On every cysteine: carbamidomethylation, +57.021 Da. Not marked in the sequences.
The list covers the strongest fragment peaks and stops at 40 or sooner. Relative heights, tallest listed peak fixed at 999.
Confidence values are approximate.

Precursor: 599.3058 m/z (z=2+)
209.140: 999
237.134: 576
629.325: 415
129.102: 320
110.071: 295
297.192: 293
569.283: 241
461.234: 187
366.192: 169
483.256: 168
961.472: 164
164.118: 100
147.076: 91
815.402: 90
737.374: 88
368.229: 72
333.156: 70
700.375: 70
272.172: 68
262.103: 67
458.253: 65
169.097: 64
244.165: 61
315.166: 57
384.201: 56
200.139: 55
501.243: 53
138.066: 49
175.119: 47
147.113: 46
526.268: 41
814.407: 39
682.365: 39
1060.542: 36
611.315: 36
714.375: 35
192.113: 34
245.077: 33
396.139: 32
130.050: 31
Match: HVFGQPAKADQ
Match probability: 0.99
Chemical formula: C53H80N16O16 | Calculated mass: 1196.5938 Da | Mass error: +2.7 ppm | Bond coverage: 7 of 10 | Protein: Coronin-1A (CORO1A, P31146) | Location: 13-23 | Precursor neutral mass: 1196.597 Da | Order taken from the database: G4-Q5, P6-A7, K8-A9
Ions assigned:
mz,ion
147.076,y(1)
262.103,y(2)
461.234,y(4)
629.325,y(6)
315.166,y(6)^2+
814.407,y(8)
961.472,y(9)
1060.542,y(10)
237.134,b(2)
384.201,b(3)
569.283,b(5)
737.374,b(7)
526.268,b(10)^2+
130.050,y(1)-NH3
245.077,y(2)-NH3
611.315,y(6)-H2O
366.192,b(3)-H2O
209.140,a(2)
169.097,internal-PA
200.139,internal-AK
297.192,internal-PAK
333.156,internal-FGQ
368.229,internal-PAKA
483.256,internal-PAKAD
110.071,H immonium

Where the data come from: The material is from Homo sapiens. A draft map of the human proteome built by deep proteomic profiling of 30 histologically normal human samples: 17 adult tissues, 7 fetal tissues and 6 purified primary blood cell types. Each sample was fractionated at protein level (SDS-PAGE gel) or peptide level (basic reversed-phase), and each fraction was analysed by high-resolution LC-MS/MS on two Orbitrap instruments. Which fragmentation method? HCD.